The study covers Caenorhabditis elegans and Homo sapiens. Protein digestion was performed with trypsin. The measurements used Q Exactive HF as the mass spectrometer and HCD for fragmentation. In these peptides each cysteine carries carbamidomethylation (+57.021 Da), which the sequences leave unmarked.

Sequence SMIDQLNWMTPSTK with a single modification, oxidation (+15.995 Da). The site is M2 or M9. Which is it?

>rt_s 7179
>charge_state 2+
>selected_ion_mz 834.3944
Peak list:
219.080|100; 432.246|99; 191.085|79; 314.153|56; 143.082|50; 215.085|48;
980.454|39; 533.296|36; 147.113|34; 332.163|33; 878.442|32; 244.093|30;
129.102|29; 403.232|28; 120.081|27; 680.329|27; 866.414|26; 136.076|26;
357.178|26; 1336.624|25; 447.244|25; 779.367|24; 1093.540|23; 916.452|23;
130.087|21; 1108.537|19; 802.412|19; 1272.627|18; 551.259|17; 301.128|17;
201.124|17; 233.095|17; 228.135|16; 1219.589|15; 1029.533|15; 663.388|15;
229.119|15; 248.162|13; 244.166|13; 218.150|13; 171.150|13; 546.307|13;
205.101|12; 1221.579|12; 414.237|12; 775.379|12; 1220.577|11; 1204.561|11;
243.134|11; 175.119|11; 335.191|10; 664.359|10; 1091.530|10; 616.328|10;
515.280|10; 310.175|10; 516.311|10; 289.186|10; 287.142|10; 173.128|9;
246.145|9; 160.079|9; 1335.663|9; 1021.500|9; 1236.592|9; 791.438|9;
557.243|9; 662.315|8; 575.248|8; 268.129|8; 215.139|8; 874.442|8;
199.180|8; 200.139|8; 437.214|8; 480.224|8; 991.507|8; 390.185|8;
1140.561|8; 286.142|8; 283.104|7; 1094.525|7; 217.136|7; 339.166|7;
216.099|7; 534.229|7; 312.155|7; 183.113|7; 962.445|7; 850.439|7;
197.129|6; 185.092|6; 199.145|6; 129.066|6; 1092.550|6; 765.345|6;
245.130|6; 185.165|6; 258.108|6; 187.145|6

Placement on M9 fits b2 at 219.080, b3 at 332.163 and y8 at 980.454; placement on M2 does not. The residue carrying it is M9: SMIDQLNWM[Oxidation]TPSTK.

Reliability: confident, 99%
Ions assigned: y1 at 147.113; y2 at 248.162; y3 at 335.191; y4 at 432.246; y5 at 533.296; y6 at 680.329; y7 at 866.414; y8 at 980.454; y9 at 1093.540; y10 at 1221.579; y11 at 1336.624; b2 at 219.080; b3 at 332.163; b5 at 575.248; y1-H2O at 129.102; y1-NH3 at 130.087; y4-H2O at 414.237; y5-H2O at 515.280; y6-CH4SO at 616.328; y6-H2O at 662.315; y7-CH4SO at 802.412; y8-CH4SO at 916.452; y8-H2O at 962.445; y9-CH4SO at 1029.533; y10-NH3 at 1204.561; y11-CH4SO at 1272.627; b3-H2O at 314.153; b5-H2O at 557.243; a2 at 191.085; internal PS at 185.092; internal LN-CO at 200.139; internal ID-CO at 201.124; internal DQ-CO at 216.099; internal MI-CO at 217.136; internal LN at 228.135; internal ID at 229.119; internal DQ at 244.093; internal MI at 245.130; internal TPS-H2O at 268.129; internal TPS at 286.142; internal NW at 301.128; internal IDQ at 357.178